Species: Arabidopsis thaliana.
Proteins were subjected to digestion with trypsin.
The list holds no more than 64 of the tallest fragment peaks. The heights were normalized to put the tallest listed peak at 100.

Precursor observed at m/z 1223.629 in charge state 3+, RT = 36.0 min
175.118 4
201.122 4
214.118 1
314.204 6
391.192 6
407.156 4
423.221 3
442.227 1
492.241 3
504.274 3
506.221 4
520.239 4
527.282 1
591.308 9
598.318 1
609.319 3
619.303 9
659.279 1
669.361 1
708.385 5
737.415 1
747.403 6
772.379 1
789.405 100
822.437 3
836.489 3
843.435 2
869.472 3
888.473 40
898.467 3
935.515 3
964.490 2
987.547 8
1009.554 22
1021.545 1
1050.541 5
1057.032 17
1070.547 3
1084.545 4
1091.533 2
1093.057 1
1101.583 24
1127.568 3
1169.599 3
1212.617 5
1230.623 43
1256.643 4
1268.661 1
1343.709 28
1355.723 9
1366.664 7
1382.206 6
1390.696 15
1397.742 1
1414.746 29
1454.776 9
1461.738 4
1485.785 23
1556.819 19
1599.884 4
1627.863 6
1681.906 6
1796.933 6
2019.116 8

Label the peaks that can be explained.
y1 +R: 175.12
y4 +LSE: 504.27
y5 +S: 591.31
y7 +PT: 789.41
y8 +V: 888.47
y9 +V: 987.55
y10 +N: 1101.58
y11 +E: 1230.62
y12 +I: 1343.71
y13 +A: 1414.75
y14 +A: 1485.79
y15 +A: 1556.82
y16 +A: 1627.86
y28 2+: 1461.74
b4: 391.19
b5 +D: 506.22
b6 +I: 619.30
b7 +K: 747.40
b12: 1256.64
b13 +V: 1355.72
b14 +V: 1454.78
b16 +NL: 1681.91
b17 +D: 1796.93
b18 2+ +M: 964.49
b20 2+ +NA: 1057.03
y7-NH3: 772.38
y11-H2O: 1212.62
b13-H2O 2+: 669.36
b27-H2O 2+: 1382.21
int. SL: 201.12
int. VN: 214.12
int. SGFD: 407.16
int. PPVE: 423.22
int. VNLD: 442.23
int. PPVESV: 609.32

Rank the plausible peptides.
* VSGFDIKPPVESVVNLDMNAAAAIENVVPTSLSER, probability 99%

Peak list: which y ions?
y1, y4, y5, y7, y8, y9, y10, y11, y12, y13, y14, y15, y16 and y28.

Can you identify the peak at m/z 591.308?
m/z 591.308 is y5: the last 5 residues (SLSER), charge 1+.